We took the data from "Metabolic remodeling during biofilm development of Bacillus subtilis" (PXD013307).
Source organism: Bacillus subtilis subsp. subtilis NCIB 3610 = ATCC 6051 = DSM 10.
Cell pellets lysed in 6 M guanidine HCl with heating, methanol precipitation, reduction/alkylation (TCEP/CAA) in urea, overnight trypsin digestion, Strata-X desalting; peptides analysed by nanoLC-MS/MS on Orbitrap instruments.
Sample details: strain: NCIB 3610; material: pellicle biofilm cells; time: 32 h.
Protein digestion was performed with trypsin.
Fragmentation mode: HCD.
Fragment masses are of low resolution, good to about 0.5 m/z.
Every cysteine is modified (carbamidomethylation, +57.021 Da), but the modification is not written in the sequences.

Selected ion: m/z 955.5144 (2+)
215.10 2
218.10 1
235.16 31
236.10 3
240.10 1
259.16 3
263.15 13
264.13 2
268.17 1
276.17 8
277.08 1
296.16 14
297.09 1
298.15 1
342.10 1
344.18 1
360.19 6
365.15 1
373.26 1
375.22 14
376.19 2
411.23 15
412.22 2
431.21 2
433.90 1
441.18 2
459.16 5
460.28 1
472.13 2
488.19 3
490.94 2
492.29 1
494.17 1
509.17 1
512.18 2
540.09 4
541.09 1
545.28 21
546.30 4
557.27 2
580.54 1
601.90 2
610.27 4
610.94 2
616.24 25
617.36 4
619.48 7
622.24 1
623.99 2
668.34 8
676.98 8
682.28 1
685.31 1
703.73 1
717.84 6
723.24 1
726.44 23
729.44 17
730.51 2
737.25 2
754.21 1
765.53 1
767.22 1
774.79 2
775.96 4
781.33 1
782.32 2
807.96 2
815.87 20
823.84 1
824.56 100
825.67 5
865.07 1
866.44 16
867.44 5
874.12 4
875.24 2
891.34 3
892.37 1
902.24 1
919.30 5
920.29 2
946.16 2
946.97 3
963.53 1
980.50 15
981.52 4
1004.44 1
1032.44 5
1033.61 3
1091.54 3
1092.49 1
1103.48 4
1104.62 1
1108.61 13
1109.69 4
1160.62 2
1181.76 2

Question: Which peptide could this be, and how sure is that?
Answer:
  YVPVVDEQNHLAGIVTR [very high]

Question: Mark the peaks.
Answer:
- a2, 235.16
- y2-17, 259.16
- b2, 263.15
- y2, 276.17
- b3, 360.19
- y3, 375.22
- y3 isotope, 376.19
- a4, 431.21
- b4, 459.16
- b4 isotope, 460.28
- y4, 488.19
- y9^2+, 490.94
- y5, 545.28
- y5 isotope, 546.30
- y6, 616.24
- y6 isotope, 617.36
- y11^2+, 619.48
- y12^2+, 676.98
- y13^2+, 726.44
- y7, 729.44
- y7 isotope, 730.51
- y14^2+, 775.96
- y15^2+, 824.56
- y8, 866.44
- y8 isotope, 867.44
- y16^2+, 874.12
- y9, 980.50
- y9 isotope, 981.52
- y10-17, 1091.54
- y10-17 isotope, 1092.49
- y10, 1108.61
- y10 isotope, 1109.69